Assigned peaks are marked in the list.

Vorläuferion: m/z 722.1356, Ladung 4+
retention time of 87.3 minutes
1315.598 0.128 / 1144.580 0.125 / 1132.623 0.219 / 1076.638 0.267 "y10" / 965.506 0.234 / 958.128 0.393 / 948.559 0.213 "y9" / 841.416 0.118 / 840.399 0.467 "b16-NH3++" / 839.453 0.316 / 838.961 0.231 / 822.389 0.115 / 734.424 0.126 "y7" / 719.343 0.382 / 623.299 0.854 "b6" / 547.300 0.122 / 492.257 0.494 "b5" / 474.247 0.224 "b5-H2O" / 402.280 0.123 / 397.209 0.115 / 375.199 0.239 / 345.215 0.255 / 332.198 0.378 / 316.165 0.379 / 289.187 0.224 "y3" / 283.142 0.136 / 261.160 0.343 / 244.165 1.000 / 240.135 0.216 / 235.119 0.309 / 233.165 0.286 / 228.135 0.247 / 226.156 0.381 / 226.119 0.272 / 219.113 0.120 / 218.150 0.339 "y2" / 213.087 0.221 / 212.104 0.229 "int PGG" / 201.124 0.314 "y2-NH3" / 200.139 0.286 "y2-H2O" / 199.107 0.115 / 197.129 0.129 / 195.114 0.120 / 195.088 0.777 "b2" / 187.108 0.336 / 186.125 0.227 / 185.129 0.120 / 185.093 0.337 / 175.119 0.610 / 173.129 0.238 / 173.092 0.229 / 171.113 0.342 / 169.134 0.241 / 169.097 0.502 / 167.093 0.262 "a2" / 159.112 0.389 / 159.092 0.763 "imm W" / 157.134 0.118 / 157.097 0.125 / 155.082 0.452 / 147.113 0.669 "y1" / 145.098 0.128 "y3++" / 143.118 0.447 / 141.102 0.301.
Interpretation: HGPSLMPGGNKEAWPHIKTIFQGIAAK
Match probability: 0.90
Other possibilities: none close
Chemical formula: C132H205N37O34S
Theoretical neutral mass: 2884.5170 Da
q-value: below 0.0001
Organism: Equus caballus

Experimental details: Sample species: Equus caballus. Plasma lysed in Na2CO3 with inhibitors, sonicated, urea/thiourea denatured, reduced (DTT), alkylated (iodoacetamide), Lys-C/trypsin digested, lipids precipitated with formic acid, desalted; processed in batches of 12; LC-MS/MS on Orbitrap (Exactive Plus / Exploris 480). The proteins underwent trypsin digestion. The experiment used HCD for fragmentation.